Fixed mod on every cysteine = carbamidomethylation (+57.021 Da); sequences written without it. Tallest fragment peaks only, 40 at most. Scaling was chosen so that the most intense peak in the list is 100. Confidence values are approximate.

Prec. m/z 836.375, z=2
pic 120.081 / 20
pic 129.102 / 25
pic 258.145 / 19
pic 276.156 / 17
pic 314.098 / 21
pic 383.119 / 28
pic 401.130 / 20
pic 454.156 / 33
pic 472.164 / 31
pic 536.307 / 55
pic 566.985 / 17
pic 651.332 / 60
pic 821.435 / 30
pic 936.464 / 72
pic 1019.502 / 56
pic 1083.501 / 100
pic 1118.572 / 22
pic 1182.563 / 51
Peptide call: ESDSAVM(+15.99)DAVDFLEK (prob. 99%)
PTMs: oxidation on M7 | Chemical formula: C70H110N16O29S | Theoretical neutral mass: 1670.7345 Da | Matched intensity: 89% | Protein: Apolipophorin (2, A0A2B4RUI0) | Organism: Stylophora pistillata | Observed mass: 1670.735 Da | Stretches of unproven order: E1-A5, A9-V10, F12-L13, E14-K15
What each peak is: 120.081: imm F, 129.102: y1-H2O, 258.145: y2-H2O, 276.156: y2, 314.098: b3-H2O, 401.130: b4-H2O, 472.164: b5-H2O, 536.307: y4, 651.332: y5, 821.435: y7, 936.464: y8, 1019.502: y9-CH4SO, 1083.501: y9, 1118.572: y10-CH4SO, 1182.563: y10

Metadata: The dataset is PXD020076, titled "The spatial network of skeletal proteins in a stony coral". The sample under study is from Stylophora pistillata. Digested with trypsin. The mass spectrometer was Q Exactive HF.